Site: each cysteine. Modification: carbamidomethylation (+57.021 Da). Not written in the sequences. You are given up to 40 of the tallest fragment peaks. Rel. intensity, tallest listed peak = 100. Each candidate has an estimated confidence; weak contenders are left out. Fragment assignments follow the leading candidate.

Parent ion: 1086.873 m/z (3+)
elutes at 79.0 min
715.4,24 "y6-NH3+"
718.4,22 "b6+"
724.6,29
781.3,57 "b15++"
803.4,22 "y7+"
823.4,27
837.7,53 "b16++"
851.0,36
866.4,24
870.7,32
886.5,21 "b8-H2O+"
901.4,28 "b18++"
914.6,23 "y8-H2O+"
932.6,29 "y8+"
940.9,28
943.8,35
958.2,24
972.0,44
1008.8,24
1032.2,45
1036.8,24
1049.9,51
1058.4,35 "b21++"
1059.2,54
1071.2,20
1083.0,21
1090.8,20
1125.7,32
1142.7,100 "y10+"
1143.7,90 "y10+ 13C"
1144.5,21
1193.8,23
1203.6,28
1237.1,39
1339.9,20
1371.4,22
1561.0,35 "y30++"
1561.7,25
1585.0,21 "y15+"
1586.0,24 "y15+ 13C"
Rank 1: HTHVQDGEAGGITQ(deam)QIGATNVPLEAINEQTK via the M+1 peak [toss-up, 50%] or HTHVQDGEAGGITQQ(deam)IGATNVPLEAINEQTK via the M+1 peak [toss-up, 40%]
From protein: Eukaryotic translation initiation factor 5B (EIF5B, O60841) | Residues: 653-683 | Organism: Homo sapiens | Observed mass: 3257.597 Da (M+1 peak)

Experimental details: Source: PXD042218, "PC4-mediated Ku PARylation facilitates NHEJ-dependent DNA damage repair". The biological source of the sample is Homo sapiens. Huh7 lysates immunoprecipitated with PC4 antibody; proteins reduced (DTT), alkylated (iodoacetamide), trypsin-digested, desalted on C18 ZipTips; nanoLC (EASY-nLC 1000) MS/MS on Orbitrap Fusion; Proteome Discoverer search against Swiss-Prot human. Digestion enzyme: trypsin. The spectra come from Orbitrap Fusion, and fragmentation was by HCD. MS2 resolution: low (0.5 m/z tolerance).